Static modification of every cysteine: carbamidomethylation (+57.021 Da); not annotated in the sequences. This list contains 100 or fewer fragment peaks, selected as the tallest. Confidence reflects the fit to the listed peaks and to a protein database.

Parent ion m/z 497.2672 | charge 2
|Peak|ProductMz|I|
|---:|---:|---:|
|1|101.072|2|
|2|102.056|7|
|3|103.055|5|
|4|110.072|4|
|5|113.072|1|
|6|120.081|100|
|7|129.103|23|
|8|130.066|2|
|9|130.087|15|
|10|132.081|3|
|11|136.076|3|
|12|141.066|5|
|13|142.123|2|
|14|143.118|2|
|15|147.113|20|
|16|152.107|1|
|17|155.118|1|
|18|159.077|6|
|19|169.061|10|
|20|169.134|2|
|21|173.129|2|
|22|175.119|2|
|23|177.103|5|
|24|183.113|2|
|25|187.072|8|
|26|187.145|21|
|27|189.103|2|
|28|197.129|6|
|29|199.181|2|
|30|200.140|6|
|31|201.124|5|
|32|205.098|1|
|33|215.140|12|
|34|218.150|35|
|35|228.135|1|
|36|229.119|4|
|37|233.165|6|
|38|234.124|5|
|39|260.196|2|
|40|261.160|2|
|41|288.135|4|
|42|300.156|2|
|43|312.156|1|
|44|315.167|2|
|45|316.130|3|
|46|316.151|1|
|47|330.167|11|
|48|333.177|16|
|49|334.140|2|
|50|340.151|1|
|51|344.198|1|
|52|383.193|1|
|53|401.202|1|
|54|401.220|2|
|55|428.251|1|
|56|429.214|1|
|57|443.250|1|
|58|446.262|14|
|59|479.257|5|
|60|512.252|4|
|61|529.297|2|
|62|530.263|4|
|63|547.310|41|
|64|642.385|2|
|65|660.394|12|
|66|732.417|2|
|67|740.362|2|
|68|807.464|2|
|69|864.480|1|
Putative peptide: EGFLTLDAK
Conf.: high
PTMs: none | Precursor error: +2.0 ppm | Intensity explained: 85% | Backbone bonds with an ion: 8 of 8 | Protein match: BMA-PPM-1 (bma-ppm-1.a, A0A1U7F423) | Measured neutral mass: 992.520 Da | Residues whose order the peaks leave open: none
Peak assignments:
* 102.056 = a1
* 120.081 = imm F
* 129.103 = y1-H2O
* 130.087 = y1-NH3
* 147.113 = y1
* 159.077 = a2
* 169.061 = b2-H2O
* 177.103 = internal GF-CO
* 187.072 = b2
* 187.145 = internal LT-CO
* 197.129 = internal LT-H2O
* 200.140 = y2-H2O
* 201.124 = y2-NH3
* 205.098 = internal GF
* 215.140 = internal LT
* 218.150 = y2
* 229.119 = internal LD
* 233.165 = internal FL-CO
* 261.160 = internal FL
* 300.156 = internal LDA
* 312.156 = internal TLD-H2O
* 315.167 = y3-H2O
* 316.130 = b3-H2O
* 316.151 = y3-NH3
* 330.167 = internal TLD
* 333.177 = y3
* 334.140 = b3
* 401.202 = internal TLDA
* 428.251 = y4-H2O
* 429.214 = b4-H2O
* 443.250 = internal LTLD
* 446.262 = y4
* 529.297 = y5-H2O
* 530.263 = b5-H2O
* 547.310 = y5
* 642.385 = y6-H2O
* 660.394 = y6
* 807.464 = y7
* 864.480 = y8

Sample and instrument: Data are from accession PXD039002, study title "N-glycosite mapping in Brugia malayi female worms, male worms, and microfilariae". The specimen is from Brugia malayi. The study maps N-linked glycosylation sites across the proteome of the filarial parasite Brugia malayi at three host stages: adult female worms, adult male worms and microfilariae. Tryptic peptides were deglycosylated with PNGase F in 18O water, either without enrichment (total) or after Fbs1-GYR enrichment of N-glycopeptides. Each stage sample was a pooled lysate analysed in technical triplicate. Sample details: material: microfilariae; time: microfilariae; treatment: PNGase F deglycosylation in 18O water; extract: total tryptic peptides (no enrichment). Cleaved with trypsin. Note that the data were acquired on Q Exactive with HCD fragmentation.